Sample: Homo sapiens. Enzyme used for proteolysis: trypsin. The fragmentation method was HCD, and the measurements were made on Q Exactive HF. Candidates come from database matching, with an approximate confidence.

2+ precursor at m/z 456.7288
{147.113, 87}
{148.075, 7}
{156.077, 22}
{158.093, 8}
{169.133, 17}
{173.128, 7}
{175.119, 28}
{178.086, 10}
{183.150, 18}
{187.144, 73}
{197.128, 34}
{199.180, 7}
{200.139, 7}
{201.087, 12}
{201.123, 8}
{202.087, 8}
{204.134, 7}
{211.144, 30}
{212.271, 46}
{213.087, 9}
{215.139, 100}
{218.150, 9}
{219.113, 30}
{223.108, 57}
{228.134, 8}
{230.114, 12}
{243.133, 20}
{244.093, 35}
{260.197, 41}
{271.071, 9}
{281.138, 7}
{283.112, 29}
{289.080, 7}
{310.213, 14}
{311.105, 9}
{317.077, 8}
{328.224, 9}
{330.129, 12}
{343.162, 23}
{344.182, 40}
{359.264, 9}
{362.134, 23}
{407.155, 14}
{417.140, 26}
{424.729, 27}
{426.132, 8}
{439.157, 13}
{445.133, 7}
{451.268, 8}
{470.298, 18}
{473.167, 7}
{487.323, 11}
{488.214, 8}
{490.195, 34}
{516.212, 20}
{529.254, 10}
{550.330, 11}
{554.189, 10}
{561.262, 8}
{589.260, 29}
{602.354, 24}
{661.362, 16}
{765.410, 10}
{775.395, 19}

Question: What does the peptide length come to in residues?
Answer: Its length is 7 residues.

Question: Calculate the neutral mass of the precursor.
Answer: The m/z less the proton mass (1.00728), all multiplied by 2, is 911.443 Da.

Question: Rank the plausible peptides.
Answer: {"M[Oxidation]YDQVLK": "firm"}

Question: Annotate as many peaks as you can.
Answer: y1 (147.113); y2 (260.197); a2 (283.112); b2 (311.105); y3 (359.264); b3-CH4SO (362.134); precursor-CH4SO^2 (424.729); b3 (426.132); y4-NH3 (470.298); y4 (487.323); b4-CH4SO (490.195); b4 (554.189); b5-CH4SO (589.260); y5 (602.354); y6 (765.410)

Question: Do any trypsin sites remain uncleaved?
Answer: None present.